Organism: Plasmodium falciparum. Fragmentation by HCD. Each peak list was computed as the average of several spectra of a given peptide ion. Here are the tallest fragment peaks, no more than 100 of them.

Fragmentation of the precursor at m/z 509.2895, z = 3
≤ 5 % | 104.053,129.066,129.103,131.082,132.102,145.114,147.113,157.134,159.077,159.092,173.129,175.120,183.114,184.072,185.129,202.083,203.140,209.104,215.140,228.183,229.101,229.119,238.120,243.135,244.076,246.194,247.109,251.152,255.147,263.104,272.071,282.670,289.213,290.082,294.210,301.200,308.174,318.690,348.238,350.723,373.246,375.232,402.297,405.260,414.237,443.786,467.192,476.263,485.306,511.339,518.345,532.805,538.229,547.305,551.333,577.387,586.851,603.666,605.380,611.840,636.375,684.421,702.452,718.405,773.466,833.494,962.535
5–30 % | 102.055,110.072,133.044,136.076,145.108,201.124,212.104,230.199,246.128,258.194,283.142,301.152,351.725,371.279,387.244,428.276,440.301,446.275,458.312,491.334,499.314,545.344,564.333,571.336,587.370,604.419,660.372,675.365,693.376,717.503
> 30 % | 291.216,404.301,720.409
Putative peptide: [iTRAQ4plex]-ILSFDIEC[Carbamidomethyl]IK[iTRAQ4plex] (99%)
Calculated mass: 1524.8465 Da
Intensity explained: 56%
Bonds covered: 9 of 9
Order taken from the database: none
Peak identities:
y1 291.216
b5 720.409
y2 404.301
y3 564.333
intact tag 145.108
imm. E 102.055
b1 258.194
y4 693.376
b3 458.312
b3-H2O 440.301
y4-H2O 675.365
b2 371.279
imm. C(cam) 133.044
b4-H2O 587.370
LS internal 201.124
a1 230.199
b6 833.494
EC[Carbamidomethyl]-H2O internal 272.071
IE-CO internal 215.140
y3-NH3 547.305
LS-H2O internal 183.114
b4 605.380
y3 2+ 282.670
IE internal 243.135
EC[Carbamidomethyl] internal 290.082
b7 962.535
a4 577.387
FD internal 263.104
DI internal 229.119
LS-CO internal 173.129